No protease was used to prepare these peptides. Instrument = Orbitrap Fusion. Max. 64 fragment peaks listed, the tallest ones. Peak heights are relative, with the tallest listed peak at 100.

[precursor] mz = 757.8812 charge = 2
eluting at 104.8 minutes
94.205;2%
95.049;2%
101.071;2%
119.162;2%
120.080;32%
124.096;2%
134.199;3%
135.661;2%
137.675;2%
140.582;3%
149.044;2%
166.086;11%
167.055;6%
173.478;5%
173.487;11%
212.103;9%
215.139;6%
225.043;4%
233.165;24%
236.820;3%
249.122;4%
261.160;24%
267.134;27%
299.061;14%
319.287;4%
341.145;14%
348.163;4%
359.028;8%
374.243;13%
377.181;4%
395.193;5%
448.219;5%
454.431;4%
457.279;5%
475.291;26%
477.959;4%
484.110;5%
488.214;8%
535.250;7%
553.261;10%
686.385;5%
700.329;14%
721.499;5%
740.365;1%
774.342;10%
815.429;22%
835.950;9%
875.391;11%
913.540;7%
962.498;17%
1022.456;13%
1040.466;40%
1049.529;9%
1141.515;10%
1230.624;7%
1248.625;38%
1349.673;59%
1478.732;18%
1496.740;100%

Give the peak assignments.
1349.673 = b12 | 1040.466 = y9 | 1248.625 = b11 | 120.080 = Imm-F | 267.134 = y2 | 475.291 = b4 | 261.160 = b2 | 233.165 = a2 | 815.429 = b7 | 962.498 = b8 | 341.145 = internal PNE | 700.329 = y6 | 374.243 = b3 | 1022.456 = y9-H2O | 166.086 = y1 | 1141.515 = y10 | 553.261 = y5 | 212.103 = internal PN | 1049.529 = b9 | 488.214 = internal PNEF | 1230.624 = b11-H2O | 535.250 = y5-H2O | 215.139 = internal LT | 457.279 = b4-H2O | 448.219 = y4-H2O | 686.385 = b6 | 395.193 = y3 | 377.181 = y3-H2O | 249.122 = y2-H2O | 101.071 = Imm-Q

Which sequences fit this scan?
FILTPNEFSAQTF (0.99)

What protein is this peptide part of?
Potassium voltage-gated channel subfamily KQT member 5 (KCNQ5, Q9NR82), residues 690 to 702.

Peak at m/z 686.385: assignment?
It is b6 at m/z 686.385: the first 6 residues (FILTPN), charge 1+.